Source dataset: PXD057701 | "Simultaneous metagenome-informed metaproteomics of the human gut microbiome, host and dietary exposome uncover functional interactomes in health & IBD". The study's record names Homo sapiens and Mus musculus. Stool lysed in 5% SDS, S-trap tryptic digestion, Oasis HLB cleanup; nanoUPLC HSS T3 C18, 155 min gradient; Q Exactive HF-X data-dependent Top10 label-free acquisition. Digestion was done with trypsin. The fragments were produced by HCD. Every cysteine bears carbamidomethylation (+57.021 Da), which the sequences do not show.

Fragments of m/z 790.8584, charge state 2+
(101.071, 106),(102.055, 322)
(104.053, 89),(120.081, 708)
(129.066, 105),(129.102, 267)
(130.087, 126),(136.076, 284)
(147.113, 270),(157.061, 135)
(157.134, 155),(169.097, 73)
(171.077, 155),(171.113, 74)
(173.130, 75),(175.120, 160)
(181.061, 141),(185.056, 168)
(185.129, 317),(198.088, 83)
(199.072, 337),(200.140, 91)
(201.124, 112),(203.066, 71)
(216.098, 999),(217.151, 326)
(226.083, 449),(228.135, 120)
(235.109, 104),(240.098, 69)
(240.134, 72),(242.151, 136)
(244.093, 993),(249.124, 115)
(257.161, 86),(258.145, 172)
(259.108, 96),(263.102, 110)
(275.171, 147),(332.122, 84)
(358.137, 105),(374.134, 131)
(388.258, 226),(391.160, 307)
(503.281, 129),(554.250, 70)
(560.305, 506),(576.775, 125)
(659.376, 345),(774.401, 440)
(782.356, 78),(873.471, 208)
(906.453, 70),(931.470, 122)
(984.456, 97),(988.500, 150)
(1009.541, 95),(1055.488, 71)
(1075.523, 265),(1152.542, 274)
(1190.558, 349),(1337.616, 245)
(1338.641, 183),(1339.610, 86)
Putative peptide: NEFDSDVDVGDLQK
ID confidence: 0.99
Next best: nothing close
Modified residues: none; Formula: C66H101N17O28; Calculated monoisotopic mass: 1579.7002 Da; Share of listed intensity explained: 65%; Organism: Mus musculus; Measured neutral mass: 1579.702 Da; Cleavage: one end was not made by the enzyme; Stretches of unproven order: N1-E2
Annotated peaks: a2 = 216.098, b2 = 244.093, imm F = 120.081, y5 = 560.305, b2-H2O = 226.083, y7 = 774.401, y11 = 1190.558, y6 = 659.376, imm E = 102.055, b3 = 391.160, y1 = 147.113, y1-H2O = 129.102, y10 = 1075.523, y12 = 1337.616, y3 = 388.258, y8 = 873.471, y2-NH3 = 258.145, int. DS-H2O = 185.056, y9 = 988.500, y2 = 275.171, int. LQ = 242.151, b3-NH3 = 374.134, y4 = 503.281, y1-NH3 = 130.087, int. FD = 263.102, imm Q = 101.071, int. FD-CO = 235.109, y2-H2O = 257.161, p-NH3++ = 782.356, int. DS = 203.066